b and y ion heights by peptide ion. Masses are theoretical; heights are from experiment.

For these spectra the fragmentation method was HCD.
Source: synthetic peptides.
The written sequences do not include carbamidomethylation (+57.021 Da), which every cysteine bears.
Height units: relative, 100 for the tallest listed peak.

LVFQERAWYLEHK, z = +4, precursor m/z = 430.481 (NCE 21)
	142.589   1 = y2++
	147.113   3 = y1+
	207.111   1 = y3++
	213.160   10 = b2+
	263.653   1 = y4++
	284.172   4 = y2+
	413.214   4 = y3+
	453.898   2 = y10+++
	502.921   100 = y11+++
	526.298   6 = y4+
	535.944   23 = y12+++
	551.793   2 = y8++
	597.309   1 = b9++
	616.315   19 = y9++
	680.344   22 = y10++
	689.362   5 = y5+
	753.878   8 = y11++
	1030.547   1 = b8+

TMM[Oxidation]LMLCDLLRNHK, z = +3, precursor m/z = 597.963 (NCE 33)
	147.113   38 = y1+
	233.095   36 = b2+
	284.172   10 = y2+
	380.131   21 = b3+
	390.746   8 = y6++
	398.215   8 = y3+
	528.274   21 = y8++
	554.316   16 = y4+
	584.816   45 = y9++
	650.337   72 = y10++
	667.400   10 = y5+
	706.879   100 = y11++
	780.396   100 = y12++
	823.388   4 = b13++
	845.917   5 = y13++
	895.511   13 = y7+
	1055.542   26 = y8+
	1168.625   21 = y9+
	1299.666   10 = y10+

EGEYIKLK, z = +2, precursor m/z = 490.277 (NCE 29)
	147.113   65 = y1+
	187.071   24 = b2+
	260.197   52 = y2+
	316.114   14 = b3+
	332.723   30 = y5++
	388.292   100 = y3+
	397.245   5 = y6++
	425.755   26 = y7++
	479.177   7 = b4+
	501.376   79 = y4+
	592.261   2 = b5+
	664.439   75 = y5+
	793.482   20 = y6+
	833.440   14 = b7+
	850.503   21 = y7+

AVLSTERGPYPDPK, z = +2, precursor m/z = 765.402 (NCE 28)
	147.113   3 = y1+
	171.113   3 = b2+
	244.166   100 = y2+
	284.197   2 = b3+
	359.193   1 = y3+
	371.229   1 = b4+
	456.245   7 = y4+
	456.251   7 = b9++
	623.807   2 = y11++
	643.822   1 = b12++
	680.349   5 = y12++
	716.361   1 = y6+
	757.420   2 = b7+
	773.383   1 = y7+
	814.442   1 = b8+
	929.484   2 = y8+
	1058.526   1 = y9+
	1074.558   10 = b10+
	1159.574   2 = y10+
	1246.606   3 = y11+
	1286.638   94 = b12+
	1359.690   2 = y12+

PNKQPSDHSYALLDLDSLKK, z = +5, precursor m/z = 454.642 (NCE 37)
	147.113   29 = y1+
	170.603   2 = b3++
	212.103   61 = b2+
	234.632   3 = b4++
	238.166   19 = y4++
	275.208   78 = y2+
	295.679   5 = y5++
	302.147   7 = b8+++
	331.158   7 = b9+++
	340.198   25 = b3+
	352.221   8 = y6++
	384.188   4 = b7++
	385.512   5 = b10+++
	388.292   24 = y3+
	409.191   17 = b11+++
	409.735   9 = y7++
	452.717   23 = b8++
	466.277   10 = y8++
	468.257   36 = b4+
	475.324   63 = y4+
	496.233   46 = b9++
	577.765   26 = b10++
	590.351   78 = y5+
	613.283   100 = b11++
	669.826   28 = b12++
	703.435   29 = y6+
	767.368   4 = b7+
	818.462   54 = y7+
	931.546   18 = y8+
	1225.560   4 = b11+